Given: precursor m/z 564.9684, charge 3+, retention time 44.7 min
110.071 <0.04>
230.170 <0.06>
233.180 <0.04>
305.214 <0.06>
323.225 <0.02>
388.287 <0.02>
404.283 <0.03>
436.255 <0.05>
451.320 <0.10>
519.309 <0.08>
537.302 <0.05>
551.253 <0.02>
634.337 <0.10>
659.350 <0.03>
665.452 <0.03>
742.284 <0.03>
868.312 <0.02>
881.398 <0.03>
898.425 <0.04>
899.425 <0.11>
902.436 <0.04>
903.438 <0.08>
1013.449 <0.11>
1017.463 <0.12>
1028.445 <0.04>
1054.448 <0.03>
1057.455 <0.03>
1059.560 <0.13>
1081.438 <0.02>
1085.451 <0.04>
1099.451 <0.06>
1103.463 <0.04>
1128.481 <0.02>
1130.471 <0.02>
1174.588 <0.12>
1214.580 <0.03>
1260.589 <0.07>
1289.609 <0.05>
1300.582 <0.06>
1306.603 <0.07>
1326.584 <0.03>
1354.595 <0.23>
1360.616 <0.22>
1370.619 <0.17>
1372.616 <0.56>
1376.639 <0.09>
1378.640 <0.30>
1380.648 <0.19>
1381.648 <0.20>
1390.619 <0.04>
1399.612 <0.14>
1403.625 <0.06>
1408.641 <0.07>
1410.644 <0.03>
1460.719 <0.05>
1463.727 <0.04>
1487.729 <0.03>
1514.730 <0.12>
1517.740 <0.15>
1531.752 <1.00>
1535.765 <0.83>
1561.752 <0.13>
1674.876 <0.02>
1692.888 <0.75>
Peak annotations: {"451.320": "y1", "665.452": "y3", "1059.560": "y6", "1174.588": "y7", "1289.609": "y8", "404.283": "b1", "519.309": "b2", "634.337": "b3", "1028.445": "b6", "1692.888": "p", "305.214": "tag ion"}
First choice: [TMTpro]-VDDNEETIK[TMTpro] plus a sodium ion in place of a proton (+21.982 Da), site not determined
P(correct): 0.40
Precursor neutral mass: 1691.883 Da

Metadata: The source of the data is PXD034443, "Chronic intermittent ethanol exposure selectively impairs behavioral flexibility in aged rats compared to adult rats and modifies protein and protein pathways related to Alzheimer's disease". The sample was taken from Rattus norvegicus. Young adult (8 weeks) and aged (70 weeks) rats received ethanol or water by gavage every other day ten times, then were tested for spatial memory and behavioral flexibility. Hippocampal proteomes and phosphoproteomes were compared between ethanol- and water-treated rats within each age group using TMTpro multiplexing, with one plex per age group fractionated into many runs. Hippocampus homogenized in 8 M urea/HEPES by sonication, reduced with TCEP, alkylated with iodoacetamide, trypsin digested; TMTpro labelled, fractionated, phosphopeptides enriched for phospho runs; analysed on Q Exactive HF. Conditions of this sample: material: hippocampus; time: aged (70 weeks old at start); tmt mix: ethanol gavage and water gavage rats; fraction: 11. The protease used was trypsin. Instrument = Q Exactive HF.